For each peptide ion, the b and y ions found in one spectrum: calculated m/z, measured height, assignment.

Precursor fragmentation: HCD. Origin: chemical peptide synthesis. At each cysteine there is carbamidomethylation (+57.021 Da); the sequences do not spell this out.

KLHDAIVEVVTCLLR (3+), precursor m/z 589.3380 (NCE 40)
175.1190 61 y1
242.1863 5 b2
281.1625 3 y4²⁺
288.2030 14 y2
339.7003 8 b6²⁺
379.2452 6 b3
389.2345 11 b7²⁺
401.2871 12 y3
453.7558 20 b8²⁺
494.2722 7 b4
503.2900 4 b9²⁺
561.3177 37 y4
565.3093 19 b5
662.3654 100 y5
678.3933 34 b6
761.4338 63 y6
777.4617 20 b7
860.5023 24 y7
906.5043 35 b8
989.5448 21 y8
1005.5728 9 b9

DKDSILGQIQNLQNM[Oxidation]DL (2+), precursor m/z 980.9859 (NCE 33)
132.1019 10 y1
244.1292 45 b2
247.1288 17 y2
359.1561 99 b3
394.1642 93 y3
446.1881 56 b4
508.2072 100 y4
559.2722 77 b5
606.8146 5 b11²⁺
636.2657 41 y5
663.3566 6 b12²⁺
672.3563 72 b6
727.3859 9 b13²⁺
729.3777 16 b7
749.3498 20 y6
857.4363 68 b8
863.3928 13 y7
970.5204 37 b9
991.4513 9 y8
1098.5790 26 b10
1212.6219 20 b11
1325.7059 15 b12
1453.7645 6 b13

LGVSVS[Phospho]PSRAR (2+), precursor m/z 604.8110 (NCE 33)
171.1128 50 b2
175.1190 100 y1
246.1561 31 y2
270.1812 20 b3
293.6746 63 y5²⁺
357.2133 16 b4
586.3420 97 y5
753.3403 16 y6

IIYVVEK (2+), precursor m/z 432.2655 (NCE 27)
147.1128 4 y1
227.1754 19 b2
276.1554 12 y2
375.2238 19 y3
390.2387 1 b3
474.2922 10 y4
637.3555 100 y5
750.4396 24 y6

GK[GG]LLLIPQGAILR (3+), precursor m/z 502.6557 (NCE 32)
175.1190 6 y1
288.2030 3 y2
300.1666 4 b2
329.2057 1 y6²⁺
377.7321 96 y7²⁺
401.2871 4 y3
413.2507 14 b3
434.2742 2 y8²⁺
472.3242 5 y4
526.3348 23 b4
529.3456 66 y5
639.4188 66 b5
657.4042 38 y6
752.5029 27 b6
754.4570 100 y7
867.5411 2 y8

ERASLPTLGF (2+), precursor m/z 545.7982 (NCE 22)
166.0863 43 y1
223.1077 93 y2
327.6821 2 b6²⁺
336.1918 22 y3
378.2060 7 b7²⁺
434.7480 21 b8²⁺
437.2395 2 y4
444.2201 2 b4
463.2587 53 b9²⁺
534.2922 45 y5
557.3042 58 b5
647.3763 2 y6
654.3569 3 b6
755.4046 63 b7
868.4887 100 b8
925.5101 50 b9

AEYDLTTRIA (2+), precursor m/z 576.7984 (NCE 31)
201.0870 69 b2
203.1390 4 y2
359.2401 7 y3
364.1503 5 b3
460.2878 28 y4
475.7325 2 b8²⁺
476.7585 1 y8²⁺
479.1772 11 b4
561.3355 86 y5
592.2613 2 b5
674.4196 77 y6
789.4465 89 y7
950.4578 10 b8
952.5098 100 y8
1063.5419 4 b9
1081.5524 2 y9

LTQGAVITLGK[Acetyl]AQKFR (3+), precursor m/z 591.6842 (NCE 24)
215.1390 16 b2
325.1927 7 y5²⁺
400.2191 1 b4
438.7561 3 y7²⁺
495.2982 3 y8²⁺
545.8220 13 y9²⁺
602.3641 16 y10²⁺
651.8983 15 y11²⁺
687.4168 12 y12²⁺
715.9276 82 y13²⁺
779.9568 100 y14²⁺
830.4807 30 y15²⁺
876.5050 4 y7
1090.6367 4 y9